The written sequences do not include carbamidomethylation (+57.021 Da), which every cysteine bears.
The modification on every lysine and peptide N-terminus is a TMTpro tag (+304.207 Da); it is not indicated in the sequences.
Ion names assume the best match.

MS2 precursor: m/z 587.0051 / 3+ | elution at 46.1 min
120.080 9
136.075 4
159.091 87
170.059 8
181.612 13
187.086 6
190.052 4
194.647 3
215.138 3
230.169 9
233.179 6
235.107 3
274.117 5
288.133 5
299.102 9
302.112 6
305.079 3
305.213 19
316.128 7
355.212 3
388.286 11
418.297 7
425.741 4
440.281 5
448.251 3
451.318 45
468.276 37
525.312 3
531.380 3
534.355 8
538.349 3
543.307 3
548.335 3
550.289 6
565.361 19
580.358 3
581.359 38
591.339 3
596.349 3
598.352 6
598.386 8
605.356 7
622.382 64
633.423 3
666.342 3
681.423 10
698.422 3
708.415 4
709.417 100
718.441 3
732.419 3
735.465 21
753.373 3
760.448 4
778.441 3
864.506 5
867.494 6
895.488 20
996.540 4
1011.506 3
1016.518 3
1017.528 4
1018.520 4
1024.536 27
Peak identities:
y(1) +K 451.318
y(2) +N 565.361
y(3) +G 622.382
y(4) +I 735.465
y(5) +E 864.506
b(1) +Y 468.276
b(2) +L 581.359
b(3) +Q 709.417
b(4) +W 895.488
b(5) +E 1024.536
y(2)-17 548.335
y(3)-17 605.356
y(4)-17 718.441
a(1) 440.281
a(3) 681.423
a(5) 996.540
int. WE-28 288.133
int. WE 316.128
Imm-Y 136.075
Imm-W 159.091
tag ion 305.213
Sequence: YLQWEIGNK, probability 99%
Mods: only the fixed ones
Molecular formula: C70[13C]14H129N15[15N]4O21
Theoretical neutral mass: 1757.9962 Da
Precursor mass error: -1.5 ppm
Intensity explained: 71%
Cleavages seen: 8 of 8
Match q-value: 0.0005
Observed mass: 1757.993 Da

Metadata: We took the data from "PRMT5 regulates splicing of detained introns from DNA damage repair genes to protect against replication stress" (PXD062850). Origin (species): Homo sapiens. The sample: material: Merkel cell carcinoma cells. Protease used: trypsin. Recorded with HCD fragmentation (instrument: Orbitrap Eclipse).